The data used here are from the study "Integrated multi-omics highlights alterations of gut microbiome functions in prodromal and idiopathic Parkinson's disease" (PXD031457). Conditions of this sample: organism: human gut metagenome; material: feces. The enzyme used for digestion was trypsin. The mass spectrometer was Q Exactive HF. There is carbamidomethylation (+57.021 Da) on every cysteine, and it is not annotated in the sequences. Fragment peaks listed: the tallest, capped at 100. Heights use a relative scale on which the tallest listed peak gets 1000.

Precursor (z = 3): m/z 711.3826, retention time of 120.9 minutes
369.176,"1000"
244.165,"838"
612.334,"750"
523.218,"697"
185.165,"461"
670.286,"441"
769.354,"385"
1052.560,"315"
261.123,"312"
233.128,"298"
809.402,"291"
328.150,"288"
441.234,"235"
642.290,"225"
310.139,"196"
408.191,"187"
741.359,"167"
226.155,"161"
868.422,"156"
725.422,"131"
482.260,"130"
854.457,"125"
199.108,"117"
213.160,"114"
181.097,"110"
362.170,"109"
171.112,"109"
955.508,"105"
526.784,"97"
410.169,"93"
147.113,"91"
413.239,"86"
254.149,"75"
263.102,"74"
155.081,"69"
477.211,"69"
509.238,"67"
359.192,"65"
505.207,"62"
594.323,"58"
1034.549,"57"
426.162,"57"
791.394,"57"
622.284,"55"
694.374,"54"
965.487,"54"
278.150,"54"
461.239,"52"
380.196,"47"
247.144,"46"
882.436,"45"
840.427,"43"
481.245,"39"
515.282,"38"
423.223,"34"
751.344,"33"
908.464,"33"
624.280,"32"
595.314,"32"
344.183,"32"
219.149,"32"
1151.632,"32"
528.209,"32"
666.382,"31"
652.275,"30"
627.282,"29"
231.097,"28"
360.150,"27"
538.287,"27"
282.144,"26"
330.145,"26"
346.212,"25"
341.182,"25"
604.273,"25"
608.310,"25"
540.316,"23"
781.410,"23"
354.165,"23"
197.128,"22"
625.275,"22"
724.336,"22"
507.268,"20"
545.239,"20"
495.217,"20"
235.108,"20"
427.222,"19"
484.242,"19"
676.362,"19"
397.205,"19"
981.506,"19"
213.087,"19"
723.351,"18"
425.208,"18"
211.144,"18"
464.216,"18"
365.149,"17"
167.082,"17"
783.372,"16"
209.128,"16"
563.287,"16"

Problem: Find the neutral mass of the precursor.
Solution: The neutral mass is 2131.126 Da, from (m/z − 1.00728) × 3.

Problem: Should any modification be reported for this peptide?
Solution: No, there is none to report.

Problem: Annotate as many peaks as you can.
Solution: y(1) +K 147.113, y(2) +P 244.165, y(3) +D 359.192, y(5) +GV 515.282, y(6) +P 612.334, y(7) +L 725.422, y(8) +E 854.457, y(9) +T 955.508, y(10) +P 1052.560, y(10)^2 526.784, y(11) +V 1151.632, y(16)^3 608.310, b(2) +VI 213.160, b(7) 882.436, b(8) +V 981.506, y(2)-H2O 226.155, y(3)-H2O 341.182, y(4)-NH3 441.234, y(6)-H2O 594.323, y(10)-H2O 1034.549, a(2) 185.165, int(PGV) 254.149, int(PTE-H2O) 310.139, int(PTE) 328.150, int(TEL) 344.183, int(FVV) 346.212, int(DFV) 362.170, int(PGVD) 369.176, int(ELPG) 397.205, int(PYF) 408.191, int(FDF) 410.169, int(YFD) 426.162, int(DFVV) 461.239, int(FDFV) 509.238, int(PYFD) 523.218, int(PTELP) 538.287, int(PYFDF) 670.286, int(PYFDFV) 769.354

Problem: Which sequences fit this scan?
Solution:
* VIPYFDFVVPTELPGVDPK (high, 99%)